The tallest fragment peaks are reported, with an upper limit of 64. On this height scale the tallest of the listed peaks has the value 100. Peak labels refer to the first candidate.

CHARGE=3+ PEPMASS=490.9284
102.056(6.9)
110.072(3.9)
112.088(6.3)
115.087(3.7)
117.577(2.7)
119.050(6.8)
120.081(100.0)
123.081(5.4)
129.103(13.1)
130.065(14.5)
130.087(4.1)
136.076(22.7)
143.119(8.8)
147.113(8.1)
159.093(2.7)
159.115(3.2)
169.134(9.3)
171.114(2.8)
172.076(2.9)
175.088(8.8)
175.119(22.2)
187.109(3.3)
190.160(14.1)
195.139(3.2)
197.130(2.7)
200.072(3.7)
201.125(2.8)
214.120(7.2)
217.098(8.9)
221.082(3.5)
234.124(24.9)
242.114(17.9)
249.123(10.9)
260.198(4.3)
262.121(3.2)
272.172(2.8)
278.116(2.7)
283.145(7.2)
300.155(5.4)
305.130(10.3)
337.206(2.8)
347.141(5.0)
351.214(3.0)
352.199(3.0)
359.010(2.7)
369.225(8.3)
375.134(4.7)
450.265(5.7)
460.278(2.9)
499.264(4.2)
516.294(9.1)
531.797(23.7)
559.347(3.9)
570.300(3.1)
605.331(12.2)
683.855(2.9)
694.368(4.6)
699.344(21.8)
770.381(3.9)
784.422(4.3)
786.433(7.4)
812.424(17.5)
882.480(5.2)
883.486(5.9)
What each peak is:
y1 +R	175.119
y2 +P	272.172
y3 +P	369.225
y4 +F	516.294
y7++ +NLR	450.265
y8++ +Y	531.797
y9++ +F	605.331
b2 +NF	262.121
y3-H2O	351.214
y3-NH3	352.199
y4-NH3	499.264
a2	234.124
internal YN	278.116
immonium R-NH3	112.088
immonium F	120.081
immonium Y	136.076
Leading candidate: NFFYNLRFPPR
Match probability: 0.99
Modifications: none; Molecular formula: C72H99N19O15; Backbone bonds with an ion: 7 of 10; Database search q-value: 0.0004; Residues whose order the peaks leave open: N1-F2, N5-R7

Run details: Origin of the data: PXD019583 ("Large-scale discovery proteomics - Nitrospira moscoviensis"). The sample was prepared from Nitrospira moscoviensis. Experimental condition: strain: M-1; genome: NZ_CP011801.1; material: cells; medium: NOB mineral salts medium with nitrite; setting: membrane bioreactor, steady state; extract: membrane protein fraction (DDM solubilised). Proteolysis was carried out with trypsin. The mass spectrometer used for acquisition was Q Exactive.